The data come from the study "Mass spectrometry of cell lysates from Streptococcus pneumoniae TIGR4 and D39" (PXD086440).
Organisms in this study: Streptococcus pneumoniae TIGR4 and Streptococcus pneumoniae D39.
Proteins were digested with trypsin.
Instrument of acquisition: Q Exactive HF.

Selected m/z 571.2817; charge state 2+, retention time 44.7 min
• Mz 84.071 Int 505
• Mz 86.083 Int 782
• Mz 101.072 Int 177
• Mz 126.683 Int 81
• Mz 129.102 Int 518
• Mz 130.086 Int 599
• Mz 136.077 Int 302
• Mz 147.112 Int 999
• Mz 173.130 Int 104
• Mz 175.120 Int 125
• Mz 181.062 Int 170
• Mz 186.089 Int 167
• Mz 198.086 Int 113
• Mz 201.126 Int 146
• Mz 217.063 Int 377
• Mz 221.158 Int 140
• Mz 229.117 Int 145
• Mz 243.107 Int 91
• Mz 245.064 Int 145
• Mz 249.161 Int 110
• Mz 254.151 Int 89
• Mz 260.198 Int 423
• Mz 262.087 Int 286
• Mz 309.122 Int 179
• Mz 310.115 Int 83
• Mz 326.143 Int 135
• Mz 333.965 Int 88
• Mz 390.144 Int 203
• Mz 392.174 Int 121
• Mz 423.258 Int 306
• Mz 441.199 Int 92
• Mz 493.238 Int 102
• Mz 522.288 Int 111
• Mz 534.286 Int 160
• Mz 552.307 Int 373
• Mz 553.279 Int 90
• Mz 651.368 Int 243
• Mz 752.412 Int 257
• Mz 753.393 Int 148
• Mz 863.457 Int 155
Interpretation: M(ox)NQTVEYIK
Assignment confidence: confident
Modified residues: oxidation on M1
Formula: C49H80N12O17S
Theoretical neutral mass: 1140.5485 Da
Mass error: +0.3 ppm
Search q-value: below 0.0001
Protein match: Uncharacterized protein (SPD_0547, A0A0H2ZNC3)
Residues: 1-9
Taxon: Streptococcus pneumoniae
Observed mass: 1140.549 Da
Stretches of unproven order: M1-N2
Peak labels:
ion	m/z
y1	147.112
y1-NH3	130.086
y1-H2O	129.102
y2	260.198
y4	552.307
y3	423.258
imm(Y)	136.077
b2	262.087
y6	752.412
y5	651.368
b3	390.144
imm(Q)	101.072
y4-H2O	534.286
y7-NH3	863.457
internal VE	229.117
b3-CH4SO	326.143
b2-CH4SO	198.086
internal NQ	243.107